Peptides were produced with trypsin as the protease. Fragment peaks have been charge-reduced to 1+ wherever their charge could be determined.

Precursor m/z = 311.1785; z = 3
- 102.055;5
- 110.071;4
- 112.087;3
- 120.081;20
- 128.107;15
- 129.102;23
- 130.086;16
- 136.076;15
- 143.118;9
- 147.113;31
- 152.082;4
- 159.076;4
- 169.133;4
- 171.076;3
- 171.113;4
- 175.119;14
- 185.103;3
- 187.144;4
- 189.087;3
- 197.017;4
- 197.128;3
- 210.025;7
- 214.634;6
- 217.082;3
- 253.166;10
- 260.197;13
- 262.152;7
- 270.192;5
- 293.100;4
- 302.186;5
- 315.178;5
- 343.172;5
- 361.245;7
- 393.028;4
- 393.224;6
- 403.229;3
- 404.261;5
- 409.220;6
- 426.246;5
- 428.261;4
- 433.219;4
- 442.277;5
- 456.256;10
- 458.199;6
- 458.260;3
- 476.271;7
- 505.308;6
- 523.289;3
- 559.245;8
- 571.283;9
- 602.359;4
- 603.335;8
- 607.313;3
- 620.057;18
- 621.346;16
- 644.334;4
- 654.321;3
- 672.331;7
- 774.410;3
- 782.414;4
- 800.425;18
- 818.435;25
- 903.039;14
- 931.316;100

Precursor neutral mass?
M = (m/z − 1.00728) × 3 = 930.514 Da.

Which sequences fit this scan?
IRGEDTLK - secure

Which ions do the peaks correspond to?
147.11 y1 +K | 260.20 y2 +L | 361.25 y3 +T | 476.27 y4 +D | 818.44 y7 +RGE | 270.19 b2 +IR | 456.26 b4 +GE | 571.28 b5 +D | 672.33 b6 +T | 129.10 y1-H2O | 130.09 y1-NH3 | 458.26 y4-H2O | 800.43 y7-H2O | 253.17 b2-NH3 | 654.32 b6-H2O | 428.26 a4 | 644.33 a6 | 343.17 internal-RGE | 458.20 internal-RGED | 102.06 Imm-E | 112.09 Imm-R-NH3

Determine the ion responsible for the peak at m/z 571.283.
m/z 571.283 = b5; the first 5 residues (IRGED), charge 1+.

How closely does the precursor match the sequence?
Using the theoretical m/z of 311.1784, one obtains an error of +0.2 ppm.